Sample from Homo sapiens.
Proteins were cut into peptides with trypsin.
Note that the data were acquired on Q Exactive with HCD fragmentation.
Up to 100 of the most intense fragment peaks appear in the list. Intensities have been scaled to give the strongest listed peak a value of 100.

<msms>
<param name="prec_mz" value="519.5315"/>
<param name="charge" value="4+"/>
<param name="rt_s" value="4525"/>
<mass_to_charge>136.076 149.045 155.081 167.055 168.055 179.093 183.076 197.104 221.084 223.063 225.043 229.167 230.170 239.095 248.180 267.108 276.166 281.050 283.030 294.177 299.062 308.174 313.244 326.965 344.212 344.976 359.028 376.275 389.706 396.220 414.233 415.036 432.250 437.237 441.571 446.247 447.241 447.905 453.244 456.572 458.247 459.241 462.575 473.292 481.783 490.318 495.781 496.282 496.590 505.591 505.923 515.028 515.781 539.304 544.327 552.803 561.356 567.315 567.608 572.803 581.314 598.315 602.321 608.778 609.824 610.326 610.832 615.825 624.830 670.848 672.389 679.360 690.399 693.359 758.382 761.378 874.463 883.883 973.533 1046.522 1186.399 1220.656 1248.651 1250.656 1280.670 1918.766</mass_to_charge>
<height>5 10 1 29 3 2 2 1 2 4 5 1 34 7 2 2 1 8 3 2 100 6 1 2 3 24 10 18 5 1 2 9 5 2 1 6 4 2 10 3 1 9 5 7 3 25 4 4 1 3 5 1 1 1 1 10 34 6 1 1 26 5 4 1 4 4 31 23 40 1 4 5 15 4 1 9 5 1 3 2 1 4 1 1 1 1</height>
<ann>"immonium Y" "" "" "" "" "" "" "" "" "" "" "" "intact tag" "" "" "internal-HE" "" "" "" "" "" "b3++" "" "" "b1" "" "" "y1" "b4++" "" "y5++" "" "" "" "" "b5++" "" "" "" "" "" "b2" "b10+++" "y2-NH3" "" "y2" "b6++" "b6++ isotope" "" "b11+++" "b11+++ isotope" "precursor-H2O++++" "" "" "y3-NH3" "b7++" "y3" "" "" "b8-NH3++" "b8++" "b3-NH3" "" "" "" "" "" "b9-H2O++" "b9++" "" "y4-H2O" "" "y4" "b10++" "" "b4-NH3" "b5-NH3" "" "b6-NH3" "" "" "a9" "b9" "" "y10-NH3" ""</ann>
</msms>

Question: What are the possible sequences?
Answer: (tmt)-NDRYIVNGSHEANK(tmt)
Match probability: 0.99
Could also be: none